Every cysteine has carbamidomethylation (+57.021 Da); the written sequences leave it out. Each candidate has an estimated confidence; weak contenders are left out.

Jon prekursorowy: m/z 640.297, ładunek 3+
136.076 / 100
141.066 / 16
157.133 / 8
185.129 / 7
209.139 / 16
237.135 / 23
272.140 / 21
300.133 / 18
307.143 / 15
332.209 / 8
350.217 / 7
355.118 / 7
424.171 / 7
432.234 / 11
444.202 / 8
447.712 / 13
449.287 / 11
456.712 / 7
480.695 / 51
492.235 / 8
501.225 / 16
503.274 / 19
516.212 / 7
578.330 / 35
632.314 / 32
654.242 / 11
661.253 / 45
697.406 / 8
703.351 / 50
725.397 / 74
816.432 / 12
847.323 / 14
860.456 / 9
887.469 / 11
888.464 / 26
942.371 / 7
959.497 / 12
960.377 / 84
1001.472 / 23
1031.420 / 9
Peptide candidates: {"HVLVEFYAP(ox)WCGHCK": "likely", "HVLVEFYAPW(ox)CGHCK": "long shot"}
Protein's organism: Nematostella vectensis
Labelled peaks for the first candidate: 136.076 (immonium Y), 209.139 (a2), 237.135 (b2), 272.140 (int. P(ox)W-CO), 300.133 (int. P(ox)W), 307.143 (y2), 332.209 (b3-H2O), 350.217 (b3), 355.118 (int. CGH), 424.171 (y6^2), 444.202 (y3), 449.287 (b4), 480.695 (y7^2), 501.225 (y4), 516.212 (y8^2), 578.330 (b5), 654.242 (int. P(ox)WCGH), 661.253 (y5), 697.406 (a6), 725.397 (b6), 888.464 (b7), 959.497 (b8), 960.377 (y7), 1031.420 (y8)

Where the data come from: Organism(s): Nematostella vectensis. Digest: trypsin. Note that the data were acquired on Q Exactive with HCD fragmentation.